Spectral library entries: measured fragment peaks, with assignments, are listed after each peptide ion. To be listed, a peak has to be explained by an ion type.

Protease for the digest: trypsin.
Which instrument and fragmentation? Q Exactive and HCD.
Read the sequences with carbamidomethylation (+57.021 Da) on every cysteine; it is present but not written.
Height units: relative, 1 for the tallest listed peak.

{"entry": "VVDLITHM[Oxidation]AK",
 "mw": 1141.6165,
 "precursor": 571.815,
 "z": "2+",
 "mz": [84.081,86.097,110.071,129.102,130.086,147.113,171.149,187.107,199.144,199.180,201.123,215.102,215.139,218.149,221.103,227.175,229.118,239.113,285.101,301.187,314.170,328.186,342.202,352.197,358.691,365.185,386.148,399.259,415.233,427.254,438.245,457.186,472.747,499.234,502.244,522.280,539.293,603.291,652.377,716.375,765.459,829.457,880.487,944.486,979.555,1043.548],
 "intensity": [0.05,0.19,0.11,0.05,0.03,0.06,1.00,0.02,0.34,0.03,0.11,0.04,0.02,0.03,0.03,0.01,0.06,0.04,0.04,0.04,0.44,0.07,0.03,0.02,0.02,0.12,0.03,0.06,0.03,0.05,0.06,0.02,0.07,0.02,0.12,0.05,0.17,0.24,0.11,0.15,0.05,0.06,0.26,0.23,0.02,0.02],
 "annotation": ["K-NH3 immonium","L/I immonium","H immonium","y1-H2O","y1-NH3","y1","a2","int(VD-CO)","b2","int(LI-CO)","y2-NH3","int(VD)","int(IT)","y2","int(TH-H2O)","int(LI)","int(DL)","int(TH)","int(HM[Oxidation])","y3-CH4SO","b3","int(VDL)","int(DLI)","int(ITH)","y6^2+","y3","int(THM[Oxidation])","a4","y7^2+","b4","y4-CH4SO","int(THM[Oxidation]A)","y8^2+","int(ITHM[Oxidation])","y4","y9^2+","y5-CH4SO","y5","y6-CH4SO","y6","y7-CH4SO","y7","y8-CH4SO","y8","y9-CH4SO","y9"]}
Estimated confidence: very strong, 99%

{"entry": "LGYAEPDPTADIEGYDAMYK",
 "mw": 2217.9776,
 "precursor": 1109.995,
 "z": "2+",
 "mz": [171.112,181.097,185.092,193.097,199.107,201.087,207.112,213.087,221.092,235.107,243.133,292.128,300.154,310.175,334.175,364.150,377.217,385.171,405.212,411.186,421.171,441.216,498.255,506.260,512.253,534.256,597.250,627.280,737.331,737.831,790.341,843.369,843.871,847.364,976.406,1089.491,1204.517,1275.554,1473.655,1474.658,1588.681,1589.686,1685.734,1686.737],
 "intensity": [0.15,0.09,0.08,0.18,0.11,0.34,0.13,0.27,0.24,0.23,0.08,0.39,0.08,0.30,0.63,0.12,0.19,0.33,0.26,0.07,0.33,0.14,0.09,0.24,0.23,0.16,0.19,0.19,0.20,0.22,0.09,0.07,0.12,0.42,0.29,0.26,0.24,0.18,0.69,0.79,0.08,0.09,0.64,1.00],
 "annotation": ["b2","int(PT-H2O)","int(PD-CO)","int(GY-CO)","int(PT)","int(AE)","int(YA-CO)","int(PD)","int(GY)","int(YA)","int(IE)","int(GYA)","int(ADI)","y2","b3","int(YAE)","a4","int(DPTA)","b4","int(PDPT)","int(GYAE)","y3","int(PTADI)","a5","y4","b5","int(PDPTAD)","y5","y13^2+","y13^2+ isotope","y6","y15^2+","y15^2+ isotope","y7","y8","y9","y10","y11","y13","y13 isotope","y14","y14 isotope","y15","y15 isotope"]}
Estimated confidence: very strong, 99%

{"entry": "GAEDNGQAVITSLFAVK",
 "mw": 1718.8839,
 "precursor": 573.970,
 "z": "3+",
 "mz": [120.081,129.066,129.102,130.086,143.118,147.113,171.112,173.128,186.087,187.144,201.123,215.139,219.112,245.076,246.181,257.124,258.108,261.160,284.160,300.130,302.171,317.218,332.196,348.191,419.228,464.286,469.168,526.189,527.170,544.199,577.370,655.230,664.401,672.258,725.285,726.266,743.294,765.449,825.341,842.362,878.534,977.603,1048.637],
 "intensity": [0.27,0.24,0.24,0.11,0.32,0.23,0.08,0.21,0.06,0.17,0.15,0.14,0.12,0.09,0.17,0.06,0.06,0.07,0.16,0.07,0.09,0.27,0.07,0.11,0.11,0.34,0.10,0.09,0.08,0.10,0.15,0.12,0.42,0.07,0.09,0.21,0.20,1.00,0.07,0.11,0.71,0.14,0.10],
 "annotation": ["F immonium","b2","y1-H2O","y1-NH3","int(AV-CO)","y1","int(AV)","int(SL-CO)","int(GQ)","int(IT-CO)","int(SL)","int(IT)","int(FA)","int(ED)","y2","int(GQA)","b3","int(LF)","int(ITS-H2O)","int(NGQ)","int(ITS)","y3","int(LFA)","int(SLF)","int(SLFA)","y4","b5-H2O","b6-H2O","b6-NH3","b6","y5","b7-NH3","y6","b7","b8-H2O","b8-NH3","b8","y7","b9-NH3","b9","y8","y9","y10"]}
Estimated confidence: very strong, 99%